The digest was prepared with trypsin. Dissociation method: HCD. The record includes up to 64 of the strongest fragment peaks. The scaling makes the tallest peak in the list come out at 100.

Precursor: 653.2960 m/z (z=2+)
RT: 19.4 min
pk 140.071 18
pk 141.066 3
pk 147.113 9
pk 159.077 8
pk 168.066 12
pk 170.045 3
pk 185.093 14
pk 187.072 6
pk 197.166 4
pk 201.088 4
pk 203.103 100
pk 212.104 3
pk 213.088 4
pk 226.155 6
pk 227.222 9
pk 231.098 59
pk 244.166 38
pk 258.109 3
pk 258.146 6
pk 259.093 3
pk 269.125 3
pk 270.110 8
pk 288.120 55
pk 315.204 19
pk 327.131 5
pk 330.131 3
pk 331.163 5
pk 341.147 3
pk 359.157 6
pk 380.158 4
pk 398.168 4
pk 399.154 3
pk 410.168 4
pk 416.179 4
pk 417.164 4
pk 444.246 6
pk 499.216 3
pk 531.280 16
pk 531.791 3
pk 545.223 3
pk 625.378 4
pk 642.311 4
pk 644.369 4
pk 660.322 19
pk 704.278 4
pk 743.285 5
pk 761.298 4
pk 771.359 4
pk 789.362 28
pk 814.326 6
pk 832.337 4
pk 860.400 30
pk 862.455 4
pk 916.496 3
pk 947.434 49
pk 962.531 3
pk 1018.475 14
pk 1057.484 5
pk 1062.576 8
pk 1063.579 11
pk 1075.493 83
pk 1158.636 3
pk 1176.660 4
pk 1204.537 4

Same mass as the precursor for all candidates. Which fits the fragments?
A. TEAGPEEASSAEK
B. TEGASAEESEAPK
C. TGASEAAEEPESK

(B)
Matched b and y ions stand at 6 for A, 15 for B and 5 for C.

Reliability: very high, 99%
Identified fragments: 147.113 y(1), 244.166 y(2), 315.204 y(3), 444.246 y(4), 531.280 y(5), 660.322 y(6), 789.362 y(7), 860.400 y(8), 947.434 y(9), 1018.475 y(10), 1075.493 y(11), 1204.537 y(12), 231.098 b(2), 288.120 b(3), 359.157 b(4), 226.155 y(2)-H2O, 642.311 y(6)-H2O, 771.359 y(7)-H2O, 1057.484 y(11)-H2O, 213.088 b(2)-H2O, 270.110 b(3)-H2O, 341.147 b(4)-H2O, 499.216 b(6)-H2O, 203.103 a(2), 331.163 a(4), 141.066 internal-AS-H2O, 159.077 internal-AS, 187.072 internal-EG, 201.088 internal-AE, 258.109 internal-EGA, 259.093 internal-EE, 330.131 internal-AEE, 417.164 internal-SAEE